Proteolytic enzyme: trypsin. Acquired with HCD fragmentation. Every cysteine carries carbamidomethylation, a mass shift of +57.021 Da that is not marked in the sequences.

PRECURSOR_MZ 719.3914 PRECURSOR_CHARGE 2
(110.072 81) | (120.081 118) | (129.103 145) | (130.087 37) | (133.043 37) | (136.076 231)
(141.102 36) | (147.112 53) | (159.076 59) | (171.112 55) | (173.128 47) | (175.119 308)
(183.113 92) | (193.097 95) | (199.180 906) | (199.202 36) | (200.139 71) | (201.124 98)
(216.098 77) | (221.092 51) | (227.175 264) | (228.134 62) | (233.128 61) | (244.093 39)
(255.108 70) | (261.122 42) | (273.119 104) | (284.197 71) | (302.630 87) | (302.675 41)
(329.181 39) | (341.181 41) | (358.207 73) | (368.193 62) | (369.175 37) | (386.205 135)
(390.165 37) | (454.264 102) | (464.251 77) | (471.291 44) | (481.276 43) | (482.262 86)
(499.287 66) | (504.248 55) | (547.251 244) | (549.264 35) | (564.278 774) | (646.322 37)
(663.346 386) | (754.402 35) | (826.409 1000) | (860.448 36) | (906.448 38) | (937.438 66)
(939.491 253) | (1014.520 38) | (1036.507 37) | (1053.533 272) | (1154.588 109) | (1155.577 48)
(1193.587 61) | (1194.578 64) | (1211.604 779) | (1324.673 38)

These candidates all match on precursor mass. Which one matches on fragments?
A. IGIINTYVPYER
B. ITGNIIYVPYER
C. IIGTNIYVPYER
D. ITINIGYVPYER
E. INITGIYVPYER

Option C, IIGTNIYVPYER.

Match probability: 99%
Labelled peaks: 175.119 y1+ | 564.278 y4+ | 663.346 y5+ | 826.409 y6+ | 939.491 y7+ | 1053.533 y8+ | 1154.588 y9+ | 1211.604 y10+ | 227.175 b2+ | 284.197 b3+ | 499.287 b5+ | 547.251 y4-NH3+ | 646.322 y5-NH3+ | 1036.507 y8-NH3+ | 1193.587 y10-H2O+ | 1194.578 y10-NH3+ | 481.276 b5-H2O+ | 482.262 b5-NH3+ | 199.180 a2+ | 471.291 a5+ | 159.076 int GT | 171.112 int IG | 200.139 int NI-CO | 216.098 int TN | 228.134 int NI | 233.128 int PY-CO | 255.108 int GTN-H2O | 261.122 int PY | 273.119 int GTN | 329.181 int TNI | 386.205 int IGTN | 390.165 int PYE | 136.076 Y immonium